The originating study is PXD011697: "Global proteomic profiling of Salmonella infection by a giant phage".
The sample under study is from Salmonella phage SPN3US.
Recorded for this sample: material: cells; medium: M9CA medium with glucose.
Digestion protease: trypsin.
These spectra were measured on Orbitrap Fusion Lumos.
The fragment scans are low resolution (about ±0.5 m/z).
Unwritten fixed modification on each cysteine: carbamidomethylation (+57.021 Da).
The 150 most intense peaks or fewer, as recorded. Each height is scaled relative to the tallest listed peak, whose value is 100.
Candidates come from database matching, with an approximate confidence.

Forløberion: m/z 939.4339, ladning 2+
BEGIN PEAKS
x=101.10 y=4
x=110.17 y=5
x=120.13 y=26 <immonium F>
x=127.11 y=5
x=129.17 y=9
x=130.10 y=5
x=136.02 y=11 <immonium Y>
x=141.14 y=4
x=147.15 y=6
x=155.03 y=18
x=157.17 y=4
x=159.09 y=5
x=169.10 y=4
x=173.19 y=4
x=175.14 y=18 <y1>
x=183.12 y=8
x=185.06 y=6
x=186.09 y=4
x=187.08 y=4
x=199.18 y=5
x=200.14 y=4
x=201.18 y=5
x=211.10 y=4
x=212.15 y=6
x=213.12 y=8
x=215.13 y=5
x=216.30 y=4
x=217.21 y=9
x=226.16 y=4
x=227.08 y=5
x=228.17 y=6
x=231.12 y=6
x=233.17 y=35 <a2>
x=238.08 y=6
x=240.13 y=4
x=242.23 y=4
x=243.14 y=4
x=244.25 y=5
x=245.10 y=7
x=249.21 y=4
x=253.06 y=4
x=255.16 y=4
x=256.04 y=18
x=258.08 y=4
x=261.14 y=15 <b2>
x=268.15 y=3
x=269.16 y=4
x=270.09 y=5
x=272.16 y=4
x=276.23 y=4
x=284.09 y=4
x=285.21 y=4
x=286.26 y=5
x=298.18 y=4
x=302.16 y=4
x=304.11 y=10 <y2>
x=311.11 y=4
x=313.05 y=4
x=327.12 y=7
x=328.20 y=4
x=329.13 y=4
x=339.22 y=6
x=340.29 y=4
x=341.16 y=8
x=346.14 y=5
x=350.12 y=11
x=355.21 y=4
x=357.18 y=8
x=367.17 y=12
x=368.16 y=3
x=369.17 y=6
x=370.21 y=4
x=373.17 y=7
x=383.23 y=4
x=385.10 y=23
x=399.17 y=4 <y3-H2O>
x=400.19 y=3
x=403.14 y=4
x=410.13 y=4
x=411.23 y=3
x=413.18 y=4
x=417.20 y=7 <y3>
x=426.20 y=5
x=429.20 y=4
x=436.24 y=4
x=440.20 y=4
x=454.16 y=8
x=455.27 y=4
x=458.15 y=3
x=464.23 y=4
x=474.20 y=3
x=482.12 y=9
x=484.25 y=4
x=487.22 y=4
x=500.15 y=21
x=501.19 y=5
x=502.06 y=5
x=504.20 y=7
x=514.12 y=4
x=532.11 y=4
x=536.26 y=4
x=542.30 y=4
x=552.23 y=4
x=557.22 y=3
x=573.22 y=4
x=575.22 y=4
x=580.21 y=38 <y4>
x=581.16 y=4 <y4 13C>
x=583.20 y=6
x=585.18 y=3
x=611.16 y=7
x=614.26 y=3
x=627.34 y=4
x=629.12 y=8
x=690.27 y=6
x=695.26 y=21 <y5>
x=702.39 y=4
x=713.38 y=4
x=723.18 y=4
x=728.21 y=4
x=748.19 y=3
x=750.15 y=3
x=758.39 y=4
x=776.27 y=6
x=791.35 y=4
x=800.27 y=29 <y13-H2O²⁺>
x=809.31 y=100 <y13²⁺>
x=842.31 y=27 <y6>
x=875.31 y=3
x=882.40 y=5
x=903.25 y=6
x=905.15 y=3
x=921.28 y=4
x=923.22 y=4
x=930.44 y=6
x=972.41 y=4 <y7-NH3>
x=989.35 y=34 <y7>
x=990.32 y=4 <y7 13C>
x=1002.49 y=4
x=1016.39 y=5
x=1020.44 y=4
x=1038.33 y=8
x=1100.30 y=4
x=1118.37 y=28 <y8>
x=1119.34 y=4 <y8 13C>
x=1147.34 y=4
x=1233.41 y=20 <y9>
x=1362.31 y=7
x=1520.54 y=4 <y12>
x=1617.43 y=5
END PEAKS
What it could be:
- LFPGTEDEFFDYLER - 99%
PTMs: none; Elemental formula: C88H120N18O28; Error: +0.7 ppm; Backbone bonds with an ion: 11 of 14; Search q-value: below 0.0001; Taxon: Salmonella phage; Order not fixed by the main ion series: L1-F2, G4-E6